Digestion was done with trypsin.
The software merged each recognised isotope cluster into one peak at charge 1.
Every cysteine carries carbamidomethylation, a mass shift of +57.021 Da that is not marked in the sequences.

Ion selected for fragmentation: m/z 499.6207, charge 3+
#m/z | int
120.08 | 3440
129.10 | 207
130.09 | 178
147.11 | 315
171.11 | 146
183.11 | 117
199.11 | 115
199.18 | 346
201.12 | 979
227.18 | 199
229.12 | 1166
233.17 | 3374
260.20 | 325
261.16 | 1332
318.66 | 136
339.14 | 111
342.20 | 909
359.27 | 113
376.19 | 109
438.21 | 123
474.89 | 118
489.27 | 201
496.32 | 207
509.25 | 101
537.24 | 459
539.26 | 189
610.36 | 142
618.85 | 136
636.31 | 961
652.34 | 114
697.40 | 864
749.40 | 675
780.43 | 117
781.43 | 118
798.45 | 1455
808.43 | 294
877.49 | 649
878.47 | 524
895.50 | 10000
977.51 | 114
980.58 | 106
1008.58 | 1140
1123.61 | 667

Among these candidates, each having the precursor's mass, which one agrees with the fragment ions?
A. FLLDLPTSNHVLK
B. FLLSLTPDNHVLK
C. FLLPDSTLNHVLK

Chosen: A (FLLDLPTSNHVLK). Matching b and y ions: 13 for A, 8 for B and 8 for C.

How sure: 99%
Assignments:
895.50 y8
120.08 F immonium
233.17 a2
798.45 y7
261.16 b2
229.12 int LD
1008.58 y9
201.12 int LD-CO
636.31 int PTSNHV
342.20 int LLD
697.40 y6
1123.61 y10
877.49 y8-H2O
878.47 y8-NH3
537.24 int PTSNH
199.18 int LL-CO
260.20 y2
147.11 y1
496.32 y4
129.10 y1-H2O
489.27 b4
227.18 int LL
130.09 y1-NH3
171.11 int PT-CO
610.36 y5
618.85 y11++
438.21 int SNHV
781.43 y7-H2O isotope
780.43 y7-H2O
199.11 int PT
359.27 y3
339.14 int SNH